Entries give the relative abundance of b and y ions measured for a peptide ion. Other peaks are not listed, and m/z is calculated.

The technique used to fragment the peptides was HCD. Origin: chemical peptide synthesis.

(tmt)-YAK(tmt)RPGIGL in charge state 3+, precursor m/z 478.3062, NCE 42
(411.268 100.0) [b3^2+] (189.123 83.9) [y2] (393.234 80.7) [b1] (132.102 74.2) [y1] (456.282 41.9) [y5]
(464.271 29.0) [b2] (520.843 29.0) [y8^2+] (612.383 12.9) [y6] (566.356 9.7) [b6^2+] (489.318 6.5) [b4^2+]
(302.207 3.2) [y3] (359.229 3.2) [y4]

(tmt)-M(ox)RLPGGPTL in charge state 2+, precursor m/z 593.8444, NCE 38
(541.298 100.0) [y6] (330.202 66.0) [y3] (810.483 43.0) [y8] (528.297 28.0) [b8^2+] (387.224 20.0) [y4]
(654.382 16.0) [y7] (233.150 15.0) [y2] (429.247 11.0) [b6^2+] (132.102 10.0) [y1] (477.773 9.0) [b7^2+]
(533.307 9.0) [b2] (857.486 9.0) [b6] (400.736 8.0) [b5^2+] (377.206 5.0) [b1] (444.245 4.0) [y5]
(646.391 4.0) [b3]

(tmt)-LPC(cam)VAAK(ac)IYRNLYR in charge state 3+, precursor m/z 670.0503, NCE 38
(833.448 100.0) [y13^2+] (343.254 45.0) [b1] (175.119 31.0) [y1] (600.338 14.0) [b3] (917.516 11.0) [b13^2+]
(779.442 9.0) [b11^2+] (835.984 9.0) [b12^2+] (699.406 8.0) [b4] (841.480 8.0) [b6] (565.309 6.0) [y4]
(770.443 6.0) [b5] (784.922 6.0) [y12^2+] (1011.586 6.0) [b7] (655.372 5.0) [y10^2+] (338.182 4.0) [y2]
(704.907 4.0) [y11^2+] (451.266 3.0) [y3] (722.421 3.0) [b10^2+] (506.297 2.0) [b7^2+]

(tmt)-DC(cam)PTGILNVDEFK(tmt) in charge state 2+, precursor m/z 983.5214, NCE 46
(345.197 100.0) [b1] (505.228 53.0) [b2] (760.350 46.0) [b5] (376.276 29.0) [y1] (703.328 18.0) [b4]
(523.344 17.0) [y2] (652.387 12.0) [y3] (873.434 12.0) [b6] (602.281 11.0) [b3] (767.414 5.0) [y4]
(986.518 4.0) [b7] (1100.561 3.0) [b8] (866.482 2.0) [y5] (980.525 2.0) [y6] (1093.609 1.0) [y7]

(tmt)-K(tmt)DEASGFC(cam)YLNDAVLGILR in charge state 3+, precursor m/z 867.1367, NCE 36
(677.347 100.0) [b8^2+] (970.568 69.0) [y9] (741.498 67.0) [y7] (351.731 50.0) [b2^2+] (523.798 47.0) [b6^2+]
(758.879 47.0) [b9^2+] (597.332 44.0) [b7^2+] (1083.652 39.0) [y10] (175.119 30.0) [y1] (416.252 28.0) [b3^2+]
(929.956 28.0) [b12^2+] (856.525 27.0) [y8] (571.393 26.0) [y5] (458.309 22.0) [y4] (1246.715 22.0) [y11]
(495.287 20.0) [b5^2+] (670.461 18.0) [y6] (815.421 17.0) [b10^2+] (451.771 13.0) [b4^2+] (1193.657 13.0) [b7]
(702.455 12.0) [b2] (965.474 12.0) [b13^2+] (1046.588 12.0) [b6] (1406.746 12.0) [y12] (872.442 11.0) [b11^2+]
(288.203 8.0) [y2] (831.498 7.0) [b3] (902.535 7.0) [b4] (989.567 7.0) [b5] (587.428 5.0) [b1]
(1213.146 5.0) [b18^2+] (1353.687 5.0) [b8] (294.218 4.0) [b1^2+] (1015.009 4.0) [b14^2+] (1610.836 4.0) [y14]
(401.287 3.0) [y3] (1006.991 2.0) [y18^2+] (1100.061 2.0) [b16^2+] (1516.751 2.0) [b9] (1553.814 2.0) [y13]
(1697.868 2.0) [y15] (1768.905 2.0) [y16] (1897.948 2.0) [y17] (805.922 1.0) [y14^2+]

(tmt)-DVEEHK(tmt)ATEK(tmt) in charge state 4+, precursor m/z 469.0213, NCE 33
(517.834 100.0) [y5^2+] (573.308 79.0) [b3] (702.351 73.0) [b4] (399.561 63.0) [b6^3+] (420.208 63.0) [b5^2+]
(677.403 62.0) [y4] (423.240 46.0) [b7^3+] (505.318 45.0) [y2] (606.366 42.0) [y3] (376.276 39.0) [y1]
(456.922 25.0) [b8^3+] (434.259 21.0) [y7^3+] (391.245 18.0) [y6^3+] (598.837 8.0) [b6^2+] (345.197 7.0) [b1]

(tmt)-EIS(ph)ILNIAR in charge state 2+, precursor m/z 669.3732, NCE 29
(699.451 100.0) [y6] (175.119 97.0) [y1] (359.213 60.0) [b1] (473.283 59.0) [y4] (586.367 44.0) [y5]
(472.297 43.0) [b2] (246.156 34.0) [y2] (865.463 29.0) [b5] (979.506 27.0) [b6] (1163.627 20.0) [b8]
(1092.590 14.0) [b7] (639.295 8.0) [b3]

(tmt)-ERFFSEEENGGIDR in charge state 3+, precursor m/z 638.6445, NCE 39
(175.119 100.0) [y1] (642.309 33.0) [b8^2+] (756.352 29.0) [b11^2+] (631.316 28.0) [y6] (870.407 25.0) [b13^2+]
(517.273 24.0) [y5] (577.788 23.0) [b7^2+] (727.841 23.0) [b10^2+] (258.161 19.0) [b2^2+] (760.358 19.0) [y7]
(513.266 18.0) [b6^2+] (699.330 16.0) [b9^2+] (889.401 15.0) [y8] (290.146 10.0) [y2] (460.251 10.0) [y4]
(359.213 8.0) [b1] (778.360 8.0) [y13^2+] (1105.476 6.0) [y10] (405.229 5.0) [b4^2+] (448.745 5.0) [b5^2+]
(1018.444 5.0) [y9] (331.695 4.0) [b3^2+] (403.230 4.0) [y3] (812.894 4.0) [b12^2+] (1154.568 4.0) [b7]
(1252.544 3.0) [y11] (1399.612 3.0) [y12]

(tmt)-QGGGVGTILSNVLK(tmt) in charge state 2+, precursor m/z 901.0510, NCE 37
(376.276 100.0) [y1] (489.360 60.0) [y2] (358.229 57.0) [b1] (786.431 55.0) [b7] (899.515 47.0) [b8]
(789.503 42.0) [y5] (628.362 40.0) [b5] (529.293 35.0) [b4] (902.587 34.0) [y6] (1012.599 32.0) [b9]
(1213.674 32.0) [b11] (1173.740 25.0) [y9] (1443.873 24.0) [y13] (702.471 23.0) [y4] (588.428 22.0) [y3]
(685.383 22.0) [b6] (1312.742 22.0) [b12] (415.250 18.0) [b2] (472.272 16.0) [b3] (1425.826 16.0) [b13]
(1099.631 15.0) [b10] (1015.671 14.0) [y7] (1116.719 9.0) [y8] (1386.852 6.0) [y12] (1329.830 5.0) [y11]
(1272.809 4.0) [y10]

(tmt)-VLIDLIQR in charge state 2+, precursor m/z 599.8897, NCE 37
(670.434 100.0) [b4] (529.346 86.0) [y4] (783.518 56.0) [b5] (175.119 42.0) [y1] (870.541 38.0) [y7]
(329.239 36.0) [b1] (442.323 24.0) [b2] (896.602 22.0) [b6] (757.457 14.0) [y6] (555.407 12.0) [b3]
(644.373 10.0) [y5] (1024.660 10.0) [b7] (303.178 6.0) [y2] (416.262 4.0) [y3]

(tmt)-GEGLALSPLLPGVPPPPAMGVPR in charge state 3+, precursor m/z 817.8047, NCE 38
(1018.550 100.0) [y10] (857.493 49.0) [b7] (657.377 36.0) [b5] (412.726 32.0) [y8^2+] (770.461 32.0) [b6]
(1067.630 31.0) [b9] (1271.693 29.0) [y13] (509.779 26.0) [y10^2+] (824.445 20.0) [y8] (586.340 19.0) [b4]
(1180.714 19.0) [b10] (461.252 17.0) [y9^2+] (921.497 16.0) [y9] (727.392 11.0) [y7] (364.200 7.0) [y7^2+]
(630.339 4.0) [y6] (175.119 3.0) [y1] (272.172 3.0) [y2] (416.234 3.0) [b2] (473.256 3.0) [b3]
(1174.640 3.0) [y12] (559.302 2.0) [y5] (954.546 2.0) [b8]

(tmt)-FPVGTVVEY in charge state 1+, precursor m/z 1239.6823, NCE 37
(377.239 100.0) [b1] (731.429 39.0) [b5] (630.381 23.0) [b4] (474.291 22.0) [b2] (573.360 19.0) [b3]
(830.497 15.0) [b6] (929.566 6.0) [b7] (1058.608 2.0) [b8] (863.451 1.0) [y8]

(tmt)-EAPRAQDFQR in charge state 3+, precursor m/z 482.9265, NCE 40
(499.267 100.0) [b7^2+] (175.119 49.0) [y1] (450.246 48.0) [y3] (430.250 47.0) [b2] (359.213 25.0) [b1]
(544.783 20.0) [y9^2+] (342.206 14.0) [b4^2+] (565.273 12.0) [y4] (572.801 10.0) [b8^2+] (764.369 10.0) [y6]
(441.753 9.0) [b6^2+] (636.830 8.0) [b9^2+] (303.178 6.0) [y2] (509.265 6.0) [y8^2+] (693.331 6.0) [y5]
(377.724 3.0) [b5^2+] (527.303 2.0) [b3] (460.738 1.0) [y7^2+]

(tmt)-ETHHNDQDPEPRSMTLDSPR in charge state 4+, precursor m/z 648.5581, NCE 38
(693.346 100.0) [y12^2+] (580.298 66.0) [y10^2+] (603.771 60.0) [b8^2+] (597.319 43.0) [b3] (359.204 42.0) [y3]
(482.228 22.0) [b6^2+] (929.423 14.0) [y16^2+] (424.714 13.0) [b5^2+] (460.260 13.0) [b2] (175.119 10.0) [y1]
(367.693 8.0) [b4^2+] (716.818 8.0) [b10^2+] (546.257 6.0) [b7^2+] (872.402 6.0) [y15^2+] (906.435 6.0) [y8]
(734.378 5.0) [b4] (814.888 5.0) [y14^2+] (272.172 4.0) [y2] (665.638 4.0) [y17^3+] (474.231 3.0) [y4]
(745.007 3.0) [y19^3+]